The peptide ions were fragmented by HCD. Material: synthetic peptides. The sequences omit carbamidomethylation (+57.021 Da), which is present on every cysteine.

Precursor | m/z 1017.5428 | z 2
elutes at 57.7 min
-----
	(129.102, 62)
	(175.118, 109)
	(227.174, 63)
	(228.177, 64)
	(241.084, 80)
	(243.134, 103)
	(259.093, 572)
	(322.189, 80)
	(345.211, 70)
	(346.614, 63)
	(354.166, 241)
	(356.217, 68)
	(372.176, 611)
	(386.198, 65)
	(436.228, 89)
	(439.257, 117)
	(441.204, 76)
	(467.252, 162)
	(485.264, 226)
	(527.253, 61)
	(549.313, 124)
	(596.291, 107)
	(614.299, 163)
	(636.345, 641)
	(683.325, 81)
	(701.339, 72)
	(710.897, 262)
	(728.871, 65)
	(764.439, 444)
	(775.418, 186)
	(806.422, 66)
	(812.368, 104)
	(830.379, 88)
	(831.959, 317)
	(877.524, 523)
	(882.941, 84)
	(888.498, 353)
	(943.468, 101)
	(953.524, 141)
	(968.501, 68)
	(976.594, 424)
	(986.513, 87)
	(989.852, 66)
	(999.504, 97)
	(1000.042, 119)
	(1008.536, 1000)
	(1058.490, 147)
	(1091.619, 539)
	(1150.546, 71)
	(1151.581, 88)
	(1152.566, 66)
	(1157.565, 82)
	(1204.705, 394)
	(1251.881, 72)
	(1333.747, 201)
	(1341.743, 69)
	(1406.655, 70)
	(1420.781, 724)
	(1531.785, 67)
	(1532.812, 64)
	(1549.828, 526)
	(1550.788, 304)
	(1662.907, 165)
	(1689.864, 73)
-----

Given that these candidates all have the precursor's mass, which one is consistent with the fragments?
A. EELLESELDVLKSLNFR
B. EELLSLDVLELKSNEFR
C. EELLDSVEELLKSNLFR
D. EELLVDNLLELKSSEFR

EELLESELDVLKSLNFR, listed as A. Matching b and y ions: 27 for A, 10 for B, 15 for C and 10 for D.

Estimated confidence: almost certain
Fragment matches: 175.118 y(1), 322.189 y(2), 436.228 y(3), 549.313 y(4), 636.345 y(5), 764.439 y(6), 877.524 y(7), 976.594 y(8), 1091.619 y(9), 1204.705 y(10), 1333.747 y(11), 1420.781 y(12), 710.897 y(12)++, 1549.828 y(13), 775.418 y(13)++, 1662.907 y(14), 831.959 y(14)++, 888.498 y(15)++, 259.093 b(2), 372.176 b(3), 485.264 b(4), 614.299 b(5), 701.339 b(6), 830.379 b(7), 943.468 b(8), 1058.490 b(9), 1157.565 b(10), 1531.785 y(13)-H2O, 1532.812 y(13)-NH3, 241.084 b(2)-H2O, 354.166 b(3)-H2O, 467.252 b(4)-H2O, 596.291 b(5)-H2O, 683.325 b(6)-H2O, 812.368 b(7)-H2O, 1008.536 prec-H2O++, 227.174 int(LL), 243.134 int(EL), 356.217 int(ELL)